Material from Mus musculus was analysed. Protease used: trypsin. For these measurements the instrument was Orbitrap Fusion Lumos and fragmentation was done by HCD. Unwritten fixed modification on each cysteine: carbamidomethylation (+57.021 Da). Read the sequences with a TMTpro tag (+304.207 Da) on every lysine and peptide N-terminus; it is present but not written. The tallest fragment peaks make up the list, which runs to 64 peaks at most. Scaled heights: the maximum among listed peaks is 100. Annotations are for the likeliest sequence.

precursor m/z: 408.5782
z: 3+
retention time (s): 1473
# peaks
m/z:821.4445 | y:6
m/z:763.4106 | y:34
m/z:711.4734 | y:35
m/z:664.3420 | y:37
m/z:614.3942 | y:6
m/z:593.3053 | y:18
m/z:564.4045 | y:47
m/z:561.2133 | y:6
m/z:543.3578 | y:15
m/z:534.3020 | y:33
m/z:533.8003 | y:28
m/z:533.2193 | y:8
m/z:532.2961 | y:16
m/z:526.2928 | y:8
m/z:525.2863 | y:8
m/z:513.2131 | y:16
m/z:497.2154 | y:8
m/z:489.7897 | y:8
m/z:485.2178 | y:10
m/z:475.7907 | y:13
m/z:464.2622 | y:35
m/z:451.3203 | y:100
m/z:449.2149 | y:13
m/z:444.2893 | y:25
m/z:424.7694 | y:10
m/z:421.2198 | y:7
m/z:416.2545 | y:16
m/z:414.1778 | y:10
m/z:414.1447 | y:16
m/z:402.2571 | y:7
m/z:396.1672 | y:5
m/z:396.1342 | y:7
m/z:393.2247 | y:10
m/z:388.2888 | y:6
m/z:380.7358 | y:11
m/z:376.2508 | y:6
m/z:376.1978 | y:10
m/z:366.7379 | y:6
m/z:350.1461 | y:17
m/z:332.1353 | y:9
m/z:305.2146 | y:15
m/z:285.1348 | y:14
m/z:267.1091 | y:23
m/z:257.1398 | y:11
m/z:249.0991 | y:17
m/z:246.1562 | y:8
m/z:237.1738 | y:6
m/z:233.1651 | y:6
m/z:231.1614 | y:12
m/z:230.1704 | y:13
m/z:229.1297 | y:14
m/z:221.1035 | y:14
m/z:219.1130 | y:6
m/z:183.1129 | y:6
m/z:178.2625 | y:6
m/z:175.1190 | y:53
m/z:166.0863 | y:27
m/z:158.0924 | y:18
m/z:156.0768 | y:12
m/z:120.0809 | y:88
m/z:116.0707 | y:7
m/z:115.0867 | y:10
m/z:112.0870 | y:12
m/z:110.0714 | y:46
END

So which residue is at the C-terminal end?
Residue: arginine (R).

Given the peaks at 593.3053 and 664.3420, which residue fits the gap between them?
A gap of 71.0367 fits alanine (A), residue mass 71.0371.

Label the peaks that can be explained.
y1: 175.1190
y2: 246.1562
y3: 393.2247
y4: 464.2622
y5: 593.3053
y6: 664.3420
y7: 763.4106
b1^2: 231.1614
b4^2: 380.7358
b5^2: 416.2545
b6^2: 489.7897
y1-NH3: 158.0924
y2-NH3: 229.1297
y3-NH3: 376.1978
b2-NH3: 543.3578
b3-NH3: 614.3942
imm(R-NH3): 112.0870
imm(F): 120.0809
intact tag: 305.2146

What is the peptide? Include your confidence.
RVAEAFAR
P(correct): 99%

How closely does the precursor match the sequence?
We calculate m/z 408.5775, so the error is +1.7 ppm.

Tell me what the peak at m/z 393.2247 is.
It is y3 at m/z 393.2247: the last 3 residues (FAR), charge 1+.

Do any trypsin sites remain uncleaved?
1 missed: after R1.

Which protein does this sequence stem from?
Glycerol-3-phosphate dehydrogenase 1-like protein (Gpd1l, Q3ULJ0), residues 274 to 281.